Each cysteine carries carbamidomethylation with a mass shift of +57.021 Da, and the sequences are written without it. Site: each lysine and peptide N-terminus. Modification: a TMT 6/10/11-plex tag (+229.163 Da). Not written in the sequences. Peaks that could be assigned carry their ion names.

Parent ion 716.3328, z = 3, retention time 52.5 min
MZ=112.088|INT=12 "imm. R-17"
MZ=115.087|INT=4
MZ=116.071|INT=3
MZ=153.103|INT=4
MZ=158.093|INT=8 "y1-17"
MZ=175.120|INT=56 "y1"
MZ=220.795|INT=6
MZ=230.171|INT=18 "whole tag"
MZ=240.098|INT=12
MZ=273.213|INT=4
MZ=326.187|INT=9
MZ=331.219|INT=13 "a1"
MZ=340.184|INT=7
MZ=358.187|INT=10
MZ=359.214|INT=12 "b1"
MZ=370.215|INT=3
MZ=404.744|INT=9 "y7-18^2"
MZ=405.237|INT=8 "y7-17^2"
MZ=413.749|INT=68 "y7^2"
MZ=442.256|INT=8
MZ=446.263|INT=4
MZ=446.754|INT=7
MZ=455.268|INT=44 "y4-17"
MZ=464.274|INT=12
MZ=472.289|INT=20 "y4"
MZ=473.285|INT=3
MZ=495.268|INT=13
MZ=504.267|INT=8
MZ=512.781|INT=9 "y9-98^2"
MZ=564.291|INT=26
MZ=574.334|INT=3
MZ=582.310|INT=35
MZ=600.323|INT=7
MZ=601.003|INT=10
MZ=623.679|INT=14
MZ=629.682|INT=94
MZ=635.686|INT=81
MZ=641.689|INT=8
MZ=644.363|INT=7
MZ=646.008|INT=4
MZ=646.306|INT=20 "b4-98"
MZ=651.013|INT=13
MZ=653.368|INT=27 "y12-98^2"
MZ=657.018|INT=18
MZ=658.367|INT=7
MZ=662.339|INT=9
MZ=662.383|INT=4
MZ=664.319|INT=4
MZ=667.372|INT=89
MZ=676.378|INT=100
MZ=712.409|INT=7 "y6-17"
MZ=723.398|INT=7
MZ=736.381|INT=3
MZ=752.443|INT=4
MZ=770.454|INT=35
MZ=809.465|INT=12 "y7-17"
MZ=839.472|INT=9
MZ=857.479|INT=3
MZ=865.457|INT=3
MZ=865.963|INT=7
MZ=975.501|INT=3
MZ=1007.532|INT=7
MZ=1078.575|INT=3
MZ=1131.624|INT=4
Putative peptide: EM[+15.9949]GT[+79.9663]PLADT[+79.9663]PTRPVTR - fairly confident, 90%
Molecular formula: C81[13C]4H146N23[15N]O34P2S
Theoretical neutral mass: 2145.9734 Da
Precursor error: +1.5 ppm
Share of listed intensity explained: 32%
Bonds covered: 4 of 15
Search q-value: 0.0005
Taxon: Mus musculus

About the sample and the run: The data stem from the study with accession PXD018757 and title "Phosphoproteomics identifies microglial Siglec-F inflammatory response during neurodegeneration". The analysed material came from Mus musculus. The sample: method: TMT labelled, phosphopeptide enrichment, LC-MS/MS. Peptides were produced with trypsin as the protease. The spectra were recorded with HCD fragmentation.